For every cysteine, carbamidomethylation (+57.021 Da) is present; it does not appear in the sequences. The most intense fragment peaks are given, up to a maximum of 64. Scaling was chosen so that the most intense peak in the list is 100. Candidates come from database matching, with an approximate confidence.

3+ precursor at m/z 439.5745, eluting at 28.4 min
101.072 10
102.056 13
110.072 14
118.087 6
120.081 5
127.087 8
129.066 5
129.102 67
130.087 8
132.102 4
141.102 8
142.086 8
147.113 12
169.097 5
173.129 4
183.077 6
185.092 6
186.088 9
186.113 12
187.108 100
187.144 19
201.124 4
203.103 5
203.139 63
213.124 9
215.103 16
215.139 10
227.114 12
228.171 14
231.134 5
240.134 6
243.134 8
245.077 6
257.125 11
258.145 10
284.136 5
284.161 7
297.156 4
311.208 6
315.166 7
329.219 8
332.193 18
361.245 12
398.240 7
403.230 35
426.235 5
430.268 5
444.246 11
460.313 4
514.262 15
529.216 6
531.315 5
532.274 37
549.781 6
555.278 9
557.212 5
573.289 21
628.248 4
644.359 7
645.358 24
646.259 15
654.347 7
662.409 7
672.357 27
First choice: KSIDEVIEAGQK
Assignment confidence: confident
Also possible: n/a
Molecular formula: C56H97N15O21
Precursor error: +2.5 ppm
Intensity explained: 44%
Bonds covered: 8 of 11
Fragment assignments:
Imm-Q: 101.072
Imm-E: 102.056
y1-H2O: 129.102
y1-NH3: 130.087
y1: 147.113
int(AGQ): 257.125
y2-NH3: 258.145
b3-H2O: 311.208
y3-NH3: 315.166
b3: 329.219
y3: 332.193
y4: 403.230
b4-H2O: 426.235
b4: 444.246
y5-H2O: 514.262
y5: 532.274
b5-H2O: 555.278
b5: 573.289
a6: 644.359
y6: 645.358
b6-H2O: 654.347
b6: 672.357

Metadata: This sample is of Macrostomum lignano origin. Recorded for this sample: strain: DV1; material: tail tissue; extract: deglycosylated. Enzymatic digestion was performed using Lys-N. Fragmentation: HCD; instrument: Q Exactive.